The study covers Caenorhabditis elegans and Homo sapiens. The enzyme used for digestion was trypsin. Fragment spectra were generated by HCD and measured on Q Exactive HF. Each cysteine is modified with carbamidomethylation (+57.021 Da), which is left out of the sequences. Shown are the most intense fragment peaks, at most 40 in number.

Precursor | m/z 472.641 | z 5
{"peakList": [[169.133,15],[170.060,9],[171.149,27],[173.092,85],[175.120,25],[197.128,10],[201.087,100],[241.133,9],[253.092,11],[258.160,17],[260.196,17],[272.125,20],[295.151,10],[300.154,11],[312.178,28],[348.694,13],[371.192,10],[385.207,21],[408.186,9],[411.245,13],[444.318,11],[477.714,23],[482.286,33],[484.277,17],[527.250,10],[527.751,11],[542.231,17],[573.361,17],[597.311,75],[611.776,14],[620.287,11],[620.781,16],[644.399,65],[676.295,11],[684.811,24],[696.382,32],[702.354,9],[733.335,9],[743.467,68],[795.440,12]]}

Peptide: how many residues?
20 residues in total.

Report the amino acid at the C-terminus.
Arginine [R].

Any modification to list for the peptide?
None to report.

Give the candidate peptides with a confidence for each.
WVHDQHLHADEPVVVDAVHR 99%

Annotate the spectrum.
mz,ion
175.120,y1
312.178,y2
411.245,y3
482.286,y4
597.311,y5
696.382,y6
348.694,y6++
795.440,y7
527.250,b8++
620.287,b10++
684.811,b11++
733.335,b12++
295.151,y2-NH3
611.776,b10-NH3++
676.295,b11-NH3++
258.160,a2
385.207,int. VVDA
527.751,b8++ M+1
Probable second peptide in the scan: AEVAEALIK (2+, m/z 472.28): b2 201.087, y2 260.196, b3 300.154, b4 371.192, y4 444.318, y5 573.361, y6 644.399, y7 743.467